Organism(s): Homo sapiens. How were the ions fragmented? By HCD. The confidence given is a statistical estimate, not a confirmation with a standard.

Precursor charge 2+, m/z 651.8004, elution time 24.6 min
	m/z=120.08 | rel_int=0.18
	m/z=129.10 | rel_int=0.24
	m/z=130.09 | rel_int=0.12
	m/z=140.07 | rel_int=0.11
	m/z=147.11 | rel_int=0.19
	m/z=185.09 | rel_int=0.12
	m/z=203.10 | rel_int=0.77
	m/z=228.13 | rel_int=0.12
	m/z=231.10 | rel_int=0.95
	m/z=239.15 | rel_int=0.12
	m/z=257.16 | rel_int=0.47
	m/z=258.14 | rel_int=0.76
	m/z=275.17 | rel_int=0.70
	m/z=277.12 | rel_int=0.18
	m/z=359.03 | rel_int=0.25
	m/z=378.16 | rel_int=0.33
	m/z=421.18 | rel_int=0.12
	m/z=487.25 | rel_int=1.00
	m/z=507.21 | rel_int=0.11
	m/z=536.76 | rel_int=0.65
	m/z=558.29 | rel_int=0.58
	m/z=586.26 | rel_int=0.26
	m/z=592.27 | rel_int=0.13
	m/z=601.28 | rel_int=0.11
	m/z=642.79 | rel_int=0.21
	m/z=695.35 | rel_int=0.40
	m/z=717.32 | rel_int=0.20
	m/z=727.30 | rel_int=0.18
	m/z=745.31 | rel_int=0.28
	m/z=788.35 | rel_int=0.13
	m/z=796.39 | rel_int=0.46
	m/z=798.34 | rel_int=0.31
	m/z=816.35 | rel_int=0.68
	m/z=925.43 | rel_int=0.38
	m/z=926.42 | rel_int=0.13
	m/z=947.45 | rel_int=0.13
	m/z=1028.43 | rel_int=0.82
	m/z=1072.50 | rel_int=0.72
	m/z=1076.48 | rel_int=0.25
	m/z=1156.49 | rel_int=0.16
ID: TEFETHAPDQK
Estimated confidence: 99%
Modified residues: none; Matched intensity: 89%; From protein: Partitioning defective 6 homolog beta (PARD6B, Q9BYG5); Residues: 351-361; Measured neutral mass: 1301.586 Da; Residues whose order the peaks leave open: P8-D9
Labelled peaks: 120.08 imm. F | 129.10 y1-H2O | 130.09 y1-NH3 | 147.11 y1 | 203.10 a2 | 231.10 b2 | 257.16 y2-H2O | 258.14 y2-NH3 | 275.17 y2 | 277.12 EF internal | 378.16 b3 | 421.18 HAPD internal | 487.25 y4 | 507.21 b4 | 536.76 y9++ | 558.29 y5 | 592.27 y10-H2O++ | 601.28 y10++ | 642.79 prec-H2O++ | 695.35 y6 | 717.32 a6 | 727.30 b6-H2O | 745.31 b6 | 788.35 a7 | 796.39 y7 | 798.34 b7-H2O | 816.35 b7 | 925.43 y8 | 1028.43 b9 | 1072.50 y9 | 1156.49 b10